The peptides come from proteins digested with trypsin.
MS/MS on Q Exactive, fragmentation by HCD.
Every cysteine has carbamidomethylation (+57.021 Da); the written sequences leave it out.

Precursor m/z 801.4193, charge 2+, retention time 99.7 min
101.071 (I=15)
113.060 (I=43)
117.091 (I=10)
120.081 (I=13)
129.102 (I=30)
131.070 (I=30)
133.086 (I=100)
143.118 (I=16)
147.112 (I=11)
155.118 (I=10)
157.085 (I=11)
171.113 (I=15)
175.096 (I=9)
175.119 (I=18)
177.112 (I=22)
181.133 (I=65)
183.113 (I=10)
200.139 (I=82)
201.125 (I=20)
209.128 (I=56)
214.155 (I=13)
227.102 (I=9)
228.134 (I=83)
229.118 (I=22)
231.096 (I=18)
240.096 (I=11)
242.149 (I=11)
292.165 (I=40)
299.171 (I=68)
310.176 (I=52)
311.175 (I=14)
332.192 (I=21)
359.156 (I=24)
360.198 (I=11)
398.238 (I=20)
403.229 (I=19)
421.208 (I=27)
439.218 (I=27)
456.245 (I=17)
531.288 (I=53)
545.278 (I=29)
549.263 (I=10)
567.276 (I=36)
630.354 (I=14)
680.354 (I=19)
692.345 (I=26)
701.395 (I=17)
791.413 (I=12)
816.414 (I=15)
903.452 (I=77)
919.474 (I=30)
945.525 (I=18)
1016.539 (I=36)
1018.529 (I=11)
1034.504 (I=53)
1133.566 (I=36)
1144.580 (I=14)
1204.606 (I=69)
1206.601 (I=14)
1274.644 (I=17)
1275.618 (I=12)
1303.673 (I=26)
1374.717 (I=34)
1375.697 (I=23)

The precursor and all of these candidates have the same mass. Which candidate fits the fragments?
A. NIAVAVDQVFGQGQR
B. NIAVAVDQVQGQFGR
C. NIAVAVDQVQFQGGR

Answer: A
The b and y ions that match come to 14 for A, 12 for B and 12 for C.

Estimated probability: 99%
Peak labels: imm(Q) at 101.07, imm(F) at 120.08, y1+ at 175.12, a2+ at 200.14, b2+ at 228.13, int(AVA) at 242.15, b3+ at 299.17, y3+ at 360.20, b4+ at 398.24, y5+ at 545.28, y6+ at 692.35, y7+ at 791.41, y8+ at 919.47, y9+ at 1034.50, y10+ at 1133.57, y11+ at 1204.61, y12+ at 1303.67, y13+ at 1374.72